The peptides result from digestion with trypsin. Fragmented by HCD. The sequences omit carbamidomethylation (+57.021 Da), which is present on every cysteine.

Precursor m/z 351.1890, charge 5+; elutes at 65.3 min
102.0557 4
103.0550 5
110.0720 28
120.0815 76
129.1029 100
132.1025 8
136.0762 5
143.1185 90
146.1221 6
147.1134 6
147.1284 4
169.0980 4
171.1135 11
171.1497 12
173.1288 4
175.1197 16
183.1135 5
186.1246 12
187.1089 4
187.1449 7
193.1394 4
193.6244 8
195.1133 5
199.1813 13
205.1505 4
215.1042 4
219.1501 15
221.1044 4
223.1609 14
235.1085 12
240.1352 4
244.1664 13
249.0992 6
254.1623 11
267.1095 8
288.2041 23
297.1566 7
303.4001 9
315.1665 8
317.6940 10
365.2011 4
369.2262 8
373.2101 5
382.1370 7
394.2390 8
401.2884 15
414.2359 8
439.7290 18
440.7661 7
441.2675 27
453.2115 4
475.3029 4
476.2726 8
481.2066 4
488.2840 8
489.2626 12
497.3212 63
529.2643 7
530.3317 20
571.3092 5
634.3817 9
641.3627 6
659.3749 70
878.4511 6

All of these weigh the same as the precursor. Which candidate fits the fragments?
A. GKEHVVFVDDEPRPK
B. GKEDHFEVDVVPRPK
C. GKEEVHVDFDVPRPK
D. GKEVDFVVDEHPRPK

Candidate D: GKEVDFVVDEHPRPK. Count of matched b and y ions: 5 for A, 5 for B, 5 for C and 12 for D.

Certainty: 0.99
Assigned peaks:
147.1134	y1
244.1664	y2
497.3212	y4
634.3817	y5
317.6940	y5^2
878.4511	y7
439.7290	y7^2
489.2626	y8^2
186.1246	b2
315.1665	b3
414.2359	b4
529.2643	b5
129.1029	y1-18
373.2101	y6-18^2
169.0980	b2-17
297.1566	b3-18
382.1370	DEH internal
481.2066	VDEH internal
102.0557	imm(E)
110.0720	imm(H)
120.0815	imm(F)